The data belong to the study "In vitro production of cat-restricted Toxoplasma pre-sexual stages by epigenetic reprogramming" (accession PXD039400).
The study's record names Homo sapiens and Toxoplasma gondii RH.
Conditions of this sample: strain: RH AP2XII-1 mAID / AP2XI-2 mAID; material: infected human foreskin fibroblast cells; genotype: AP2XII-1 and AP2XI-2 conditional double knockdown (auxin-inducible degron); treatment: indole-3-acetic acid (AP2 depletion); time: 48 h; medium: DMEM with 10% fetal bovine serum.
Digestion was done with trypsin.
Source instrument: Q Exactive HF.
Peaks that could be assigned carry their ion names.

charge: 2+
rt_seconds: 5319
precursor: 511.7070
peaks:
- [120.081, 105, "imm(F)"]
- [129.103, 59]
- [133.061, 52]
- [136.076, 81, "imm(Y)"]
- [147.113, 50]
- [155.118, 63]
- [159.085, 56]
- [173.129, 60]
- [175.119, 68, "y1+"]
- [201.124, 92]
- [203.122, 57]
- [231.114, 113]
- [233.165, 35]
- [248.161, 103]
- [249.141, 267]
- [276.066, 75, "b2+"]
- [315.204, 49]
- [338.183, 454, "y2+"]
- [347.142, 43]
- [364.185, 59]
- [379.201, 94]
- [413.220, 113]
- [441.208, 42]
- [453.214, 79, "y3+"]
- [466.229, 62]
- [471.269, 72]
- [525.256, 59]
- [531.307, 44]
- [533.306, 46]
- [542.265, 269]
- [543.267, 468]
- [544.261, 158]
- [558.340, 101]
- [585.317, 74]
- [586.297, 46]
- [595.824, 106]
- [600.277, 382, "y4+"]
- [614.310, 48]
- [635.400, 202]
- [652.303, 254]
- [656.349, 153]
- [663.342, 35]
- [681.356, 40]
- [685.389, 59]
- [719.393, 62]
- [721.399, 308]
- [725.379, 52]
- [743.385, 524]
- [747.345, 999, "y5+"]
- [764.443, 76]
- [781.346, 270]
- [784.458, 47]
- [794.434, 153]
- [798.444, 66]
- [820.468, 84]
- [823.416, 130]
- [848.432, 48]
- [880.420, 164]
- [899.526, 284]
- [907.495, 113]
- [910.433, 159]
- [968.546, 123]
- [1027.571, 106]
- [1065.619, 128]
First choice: DC(+57.02)FFDYR
Confidence: confident
Formula: C46H59N11O14S
Precursor mass error: +3.0 ppm
Share of listed intensity explained: 25%
Source protein: Myosin F (BN1205_029490, B9QML2)
Location: 766-772
Order not shown by the fragments: D1-C2
Likely also present: LSVYAALQR [z=2] - b2+ 201.124, y5+ 558.340, y6+ 721.399, y7+ 820.468, y8+ 907.495